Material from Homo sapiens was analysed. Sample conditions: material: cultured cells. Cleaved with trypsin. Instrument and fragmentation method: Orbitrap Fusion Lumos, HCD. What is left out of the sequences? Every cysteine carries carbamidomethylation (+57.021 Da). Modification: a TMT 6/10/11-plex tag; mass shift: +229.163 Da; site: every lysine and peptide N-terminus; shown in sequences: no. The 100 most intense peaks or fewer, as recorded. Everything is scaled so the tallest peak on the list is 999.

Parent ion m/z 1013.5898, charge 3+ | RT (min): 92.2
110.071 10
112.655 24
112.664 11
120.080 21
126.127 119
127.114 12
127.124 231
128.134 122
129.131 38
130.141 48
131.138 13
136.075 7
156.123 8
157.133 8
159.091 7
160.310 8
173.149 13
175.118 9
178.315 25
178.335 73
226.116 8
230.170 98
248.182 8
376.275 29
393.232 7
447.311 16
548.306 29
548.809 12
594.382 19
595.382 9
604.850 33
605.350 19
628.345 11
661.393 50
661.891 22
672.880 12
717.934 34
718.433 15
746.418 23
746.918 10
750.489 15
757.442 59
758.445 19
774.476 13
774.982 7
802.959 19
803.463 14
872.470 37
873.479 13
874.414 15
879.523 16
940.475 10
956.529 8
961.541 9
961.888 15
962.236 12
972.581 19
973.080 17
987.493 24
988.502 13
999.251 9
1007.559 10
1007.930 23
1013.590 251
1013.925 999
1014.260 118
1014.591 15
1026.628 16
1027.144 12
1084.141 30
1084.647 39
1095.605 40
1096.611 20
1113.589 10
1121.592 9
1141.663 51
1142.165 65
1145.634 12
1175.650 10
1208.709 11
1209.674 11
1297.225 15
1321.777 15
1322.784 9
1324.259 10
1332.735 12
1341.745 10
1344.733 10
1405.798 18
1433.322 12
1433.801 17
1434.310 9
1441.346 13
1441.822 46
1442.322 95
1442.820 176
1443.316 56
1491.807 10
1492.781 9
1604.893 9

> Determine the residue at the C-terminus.
Lysine, K.

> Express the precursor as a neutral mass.
Using (m/z − 1.00728) × 3, the mass is 3037.748 Da.

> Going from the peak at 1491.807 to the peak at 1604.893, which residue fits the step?
The peaks are 113.086 apart, matching leucine or isoleucine (L/I) with residue mass 113.084.

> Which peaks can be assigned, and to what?
376.275 y1 +K
447.311 y2 +A
594.382 y3 +F
757.442 y4 +Y
872.470 y5 +D
987.493 y6 +D
1344.733 y7 +K
672.880 y7++
1491.807 y8 +F
746.418 y8++
1604.893 y9 +L
802.959 y9++
972.581 y12++ +LLI
393.232 b1 +Y
750.489 b2 +K
879.523 b3 +E
1095.605 b5 +TD
548.306 b5++
1208.709 b6 +L
604.850 b6++
1321.777 b7 +L
661.393 b7++
717.934 b8++ +I
774.476 b9++ +L
1026.628 b11++ +FK
1084.141 b12++ +D
1141.663 b13++ +D
1007.930 precursor-NH3+++
1013.590 precursor+++
120.080 F immonium
136.075 Y immonium
230.170 whole tag
126.127 reporter ion
127.124 reporter ion
128.134 reporter ion
129.131 reporter ion
130.141 reporter ion
131.138 reporter ion
548.809 b5++ iso1
595.382 y3 iso1
605.350 b6++ iso1
661.891 b7++ iso1
718.433 b8++ iso1
746.918 y8++ iso1
758.445 y4 iso1
774.982 b9++ iso1
803.463 y9++ iso1
873.479 y5 iso1
973.080 y12++ iso1
988.502 y6 iso1
1084.647 b12++ iso1
1096.611 b5 iso1
1142.165 b13++ iso1
1322.784 b7 iso1

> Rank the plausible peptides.
YKETDLLILFKDDYFAK, probability 0.99

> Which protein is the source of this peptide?
Lupus La protein (SSB, P05455), residues 175 to 191.

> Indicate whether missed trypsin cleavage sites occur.
2, after K2 and K11.

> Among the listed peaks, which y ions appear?
y1, y2, y3, y4, y5, y6, y7, y8, y9 and y12.

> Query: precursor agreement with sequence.
Calc. m/z 1013.5923, error -2.5 ppm.